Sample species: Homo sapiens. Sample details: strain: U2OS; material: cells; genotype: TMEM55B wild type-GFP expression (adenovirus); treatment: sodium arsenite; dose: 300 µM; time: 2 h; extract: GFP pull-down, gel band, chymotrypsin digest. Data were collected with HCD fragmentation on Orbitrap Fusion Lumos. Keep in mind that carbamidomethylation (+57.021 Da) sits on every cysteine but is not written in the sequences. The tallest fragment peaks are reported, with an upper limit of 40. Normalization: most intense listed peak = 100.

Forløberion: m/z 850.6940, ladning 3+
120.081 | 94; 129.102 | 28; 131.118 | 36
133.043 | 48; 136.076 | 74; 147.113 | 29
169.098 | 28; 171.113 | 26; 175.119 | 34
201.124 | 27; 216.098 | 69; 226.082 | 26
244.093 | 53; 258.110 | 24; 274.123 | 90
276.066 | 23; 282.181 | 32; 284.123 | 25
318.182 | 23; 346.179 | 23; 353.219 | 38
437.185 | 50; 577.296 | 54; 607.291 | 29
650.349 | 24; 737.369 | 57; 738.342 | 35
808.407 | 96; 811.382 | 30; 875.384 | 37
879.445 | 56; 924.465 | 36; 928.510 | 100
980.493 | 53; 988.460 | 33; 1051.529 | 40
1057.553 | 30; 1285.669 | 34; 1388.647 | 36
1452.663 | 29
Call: ICDADPFQMENTDCYLPDAFK [tentative, 60%]
Interpreted peaks: imm(F) 120.081 | y1-H2O 129.102 | imm(C(cam)) 133.043 | imm(Y) 136.076 | y1 147.113 | b2 274.123 | y5 577.296
Probably mixed in: LCYVALDFEQEMATAASSSSLEK, charge 3, m/z 850.73; its peaks: b3 437.185 | b5 607.291 | y7 737.369 | y8 808.407 | y9 879.445 | y10 980.493 | y11 1051.529